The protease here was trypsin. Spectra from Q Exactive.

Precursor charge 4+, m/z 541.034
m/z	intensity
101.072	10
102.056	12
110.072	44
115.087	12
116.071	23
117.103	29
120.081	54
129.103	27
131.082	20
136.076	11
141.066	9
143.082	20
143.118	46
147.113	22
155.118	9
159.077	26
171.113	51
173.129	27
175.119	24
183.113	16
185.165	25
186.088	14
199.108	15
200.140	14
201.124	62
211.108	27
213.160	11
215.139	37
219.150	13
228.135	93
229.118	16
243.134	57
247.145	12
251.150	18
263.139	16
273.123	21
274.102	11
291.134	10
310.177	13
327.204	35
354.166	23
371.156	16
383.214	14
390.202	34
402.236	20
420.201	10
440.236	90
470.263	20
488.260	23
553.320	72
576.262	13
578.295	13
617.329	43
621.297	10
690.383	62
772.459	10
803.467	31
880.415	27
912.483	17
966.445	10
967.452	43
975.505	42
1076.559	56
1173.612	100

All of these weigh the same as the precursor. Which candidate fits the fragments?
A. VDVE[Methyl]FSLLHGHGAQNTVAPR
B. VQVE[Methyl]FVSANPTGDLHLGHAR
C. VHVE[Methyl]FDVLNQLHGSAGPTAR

Option B: VQVE[Methyl]FVSANPTGDLHLGHAR. Matched b and y ions stand at 1 for A, 15 for B and 1 for C.

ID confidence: 90%
Fragment ions: Q immonium = 101.072, H immonium = 110.072, F immonium = 120.081, int(SA-CO) = 131.082, int(SA-H2O) = 141.066, int(LG-CO) = 143.118, int(SA) = 159.077, int(LG) = 171.113, y1 = 175.119, int(AN) = 186.088, int(PT) = 199.108, a2 = 200.140, int(DL-CO) = 201.124, b2-NH3 = 211.108, int(VE[Methyl]-CO) = 215.139, int(FV-CO) = 219.150, b2 = 228.135, int(DL) = 229.118, int(VE[Methyl]) = 243.134, int(FV) = 247.145, int(LH) = 251.150, int(E[Methyl]F-CO) = 263.139, int(E[Methyl]F-H2O) = 273.123, int(TGD) = 274.102, int(E[Methyl]F) = 291.134, b3-NH3 = 310.177, b3 = 327.204, int(PTGD) = 371.156, y3 = 383.214, int(VE[Methyl]F) = 390.202, y7^2 = 402.236, y4 = 440.236, b4 = 470.263, y9^2 = 488.260, y5 = 553.320, b5 = 617.329, int(PTGDLH) = 621.297, y6 = 690.383, y7 = 803.467, y9 = 975.505, y10 = 1076.559, y11 = 1173.612